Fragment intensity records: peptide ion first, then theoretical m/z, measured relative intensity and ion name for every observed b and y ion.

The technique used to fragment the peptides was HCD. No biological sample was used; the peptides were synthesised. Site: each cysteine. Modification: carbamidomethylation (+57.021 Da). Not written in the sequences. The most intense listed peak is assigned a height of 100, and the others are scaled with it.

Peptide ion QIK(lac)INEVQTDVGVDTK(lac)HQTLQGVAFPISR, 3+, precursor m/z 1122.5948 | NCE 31
175.119 34 y(1)
242.150 20 b(2)
262.151 1 y(2)
375.235 2 y(3)
442.266 92 b(3)
472.288 100 y(4)
513.285 8 b(8)^2+
544.317 1 y(10)^2+
555.350 28 b(4)
619.356 28 y(5)
621.322 3 b(10)^2+
690.393 23 y(6)
727.399 5 y(13)^2+
789.462 4 y(7)
798.436 1 b(6)
827.457 6 y(14)^2+
846.483 24 y(8)
877.981 16 y(15)^2+
897.504 3 b(7)
935.495 10 y(16)^2+
974.542 3 y(9)
985.029 9 y(17)^2+
1013.539 25 y(18)^2+
1025.563 13 b(8)
1063.074 22 y(19)^2+
1120.587 27 y(20)^2+
1126.610 6 b(9)
1171.111 30 y(21)^2+
1188.674 24 y(11)
1235.140 30 y(22)^2+
1284.674 25 y(23)^2+
1316.732 3 y(12)
1338.696 1 b(23)^2+
1340.706 7 b(11)
1349.196 7 y(24)^2+
1397.727 20 b(12)
1406.217 68 y(25)^2+
1447.748 1 b(25)^2+
1462.759 31 y(26)^2+
1562.817 28 y(27)^2+
1754.955 1 y(15)
1869.982 1 y(16)

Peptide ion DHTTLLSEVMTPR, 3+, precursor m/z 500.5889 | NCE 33
175.119 29 y(1)
252.634 1 y(4)^2+
253.093 30 b(2)
272.172 28 y(2)
302.168 1 y(5)^2+
354.141 13 b(3)
373.219 39 y(3)
455.188 23 b(4)
504.260 100 y(4)
568.273 35 b(5)
603.328 58 y(5)
681.357 20 b(6)
732.371 20 y(6)
768.389 8 b(7)
819.403 30 y(7)
897.431 10 b(8)
932.487 2 y(8)
996.500 3 b(9)

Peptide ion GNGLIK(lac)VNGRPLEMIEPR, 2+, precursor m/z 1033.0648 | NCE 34
175.119 30 y(1)
229.093 19 b(3)
272.172 100 y(2)
342.177 15 b(4)
645.339 21 y(5)
984.518 19 y(8)
1793.958 28 b(16)

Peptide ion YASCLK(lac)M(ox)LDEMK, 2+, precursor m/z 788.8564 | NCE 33
147.113 100 y(1)
235.108 26 b(2)
278.153 18 y(2)
322.140 7 b(3)
522.223 10 y(4)
635.307 15 y(5)
782.342 19 y(6)
982.458 17 y(7)
1095.542 16 y(8)

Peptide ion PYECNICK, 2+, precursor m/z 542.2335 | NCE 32
147.113 74 y(1)
261.123 47 b(2)
307.143 96 y(2)
347.654 4 y(5)^2+
390.166 36 b(3)
420.228 21 y(3)
493.707 7 y(7)^2+
550.197 11 b(4)
664.240 12 b(5)
694.301 56 y(5)
777.324 6 b(6)
823.344 89 y(6)
937.354 5 b(7)
986.407 100 y(7)

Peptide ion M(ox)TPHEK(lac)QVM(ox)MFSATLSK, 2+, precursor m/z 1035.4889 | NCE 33
147.113 55 y(1)
234.145 93 y(2)
249.090 19 b(2)
347.229 52 y(3)
448.277 73 y(4)
519.314 27 y(5)
520.247 36 b(8)^2+
593.765 100 b(9)^2+
606.346 61 y(6)
612.245 39 b(5)
659.285 32 b(10)^2+
753.414 42 y(7)
812.361 46 b(6)
911.447 79 y(15)^2+
940.419 41 b(7)
1039.488 55 b(8)
1186.523 33 b(9)
1258.617 20 y(11)
1587.776 19 y(13)

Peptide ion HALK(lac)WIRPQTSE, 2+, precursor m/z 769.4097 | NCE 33
148.060 1 y(1)
209.103 100 b(2)
235.092 3 y(2)
322.187 31 b(3)
336.140 1 y(3)
489.288 3 b(7)^2+
522.303 21 b(4)
561.251 12 y(5)
601.843 3 b(9)^2+
695.883 4 b(11)^2+
708.383 8 b(5)
717.353 26 y(6)
821.467 7 b(6)
830.437 21 y(7)
977.568 11 b(7)
1016.516 53 y(8)
1202.679 2 b(9)
1216.632 48 y(9)
1329.716 89 y(10)
1400.753 46 y(11)

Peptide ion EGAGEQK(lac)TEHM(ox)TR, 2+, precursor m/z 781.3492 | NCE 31
175.119 27 y(1)
187.071 57 b(2)
258.108 15 b(3)
276.167 33 y(2)
315.130 17 b(4)
423.202 25 y(3)
444.173 17 b(5)
495.737 7 y(7)^2+
559.767 12 y(8)^2+
560.261 50 y(4)
570.252 5 b(10)^2+
572.231 7 b(6)
652.799 41 y(10)^2+
688.317 18 y(11)^2+
689.304 28 y(5)
716.828 21 y(12)^2+
772.347 100 b(7)
790.351 70 y(6)
873.395 1 b(8)
990.467 37 y(7)
1118.526 22 y(8)
1139.496 1 b(10)
1247.568 2 y(9)
1286.532 6 b(11)
1304.590 2 y(10)
1387.579 3 b(12)

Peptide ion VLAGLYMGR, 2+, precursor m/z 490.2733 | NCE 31
175.119 7 y(1)
213.160 37 b(2)
232.140 3 y(2)
263.626 1 y(4)^2+
284.197 2 b(3)
320.168 2 y(5)^2+
341.218 3 b(4)
363.181 7 y(3)
440.739 1 y(8)^2+
454.302 1 b(5)
526.244 19 y(4)
617.366 1 b(6)
639.328 6 y(5)
696.350 35 y(6)
767.387 100 y(7)
880.471 12 y(8)

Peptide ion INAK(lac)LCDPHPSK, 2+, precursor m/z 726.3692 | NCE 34
147.113 9 y(1)
228.134 55 b(2)
331.198 100 y(3)
499.287 17 b(4)
565.309 99 y(5)